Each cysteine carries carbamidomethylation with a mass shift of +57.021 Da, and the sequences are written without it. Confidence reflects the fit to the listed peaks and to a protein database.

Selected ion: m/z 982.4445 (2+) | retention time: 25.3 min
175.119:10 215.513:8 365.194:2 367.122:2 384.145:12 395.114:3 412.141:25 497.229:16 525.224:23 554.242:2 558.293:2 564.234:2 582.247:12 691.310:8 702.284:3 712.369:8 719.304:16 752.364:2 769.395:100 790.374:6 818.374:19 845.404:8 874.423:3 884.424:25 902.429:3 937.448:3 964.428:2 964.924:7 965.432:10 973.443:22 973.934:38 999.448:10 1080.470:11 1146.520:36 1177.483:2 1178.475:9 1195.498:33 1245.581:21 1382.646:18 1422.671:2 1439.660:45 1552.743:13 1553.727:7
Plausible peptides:
* CGGHLGHVFDDGPGPTGQR: 99%
Matched intensity: 92%
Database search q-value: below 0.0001
Species: Frankia alni
Neutral mass: 1962.874 Da
Stretches of unproven order: P13-G14, P15-Q18
Labelled peaks:
175.119 10 y1+
215.513 8 ?
365.194 2 GGHL internal
367.122 2 ?
384.145 12 a4+
395.114 3 ?
412.141 25 b4+
497.229 16 a5+
525.224 23 b5+
554.242 2 ?
558.293 2 y5+
564.234 2 b6-H2O+
582.247 12 b6+
691.310 8 a7+
702.284 3 ?
712.369 8 y7+
719.304 16 b7+
752.364 2 y8-NH3+
769.395 100 y8+
790.374 6 a8+
818.374 19 b8+
845.404 8 y16++
874.423 3 ?
884.424 25 y9+
902.429 3 y18++
937.448 3 a9+
964.428 2 ?
964.924 7 ?
965.432 10 b9+
973.443 22 prec-H2O++
973.934 38 prec-NH3++
999.448 10 y10+
1080.470 11 b10+
1146.520 36 y11+
1177.483 2 b11-H2O+
1178.475 9 ?
1195.498 33 b11+
1245.581 21 y12+
1382.646 18 y13+
1422.671 2 ?
1439.660 45 y14+
1552.743 13 y15+
1553.727 7 ?

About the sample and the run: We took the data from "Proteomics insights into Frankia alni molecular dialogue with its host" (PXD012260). This one is from Frankia alni ACN14a. Experimental condition: strain: ACN14a. The protein sample was treated with trypsin for digestion. The instrument in this experiment was Q Exactive.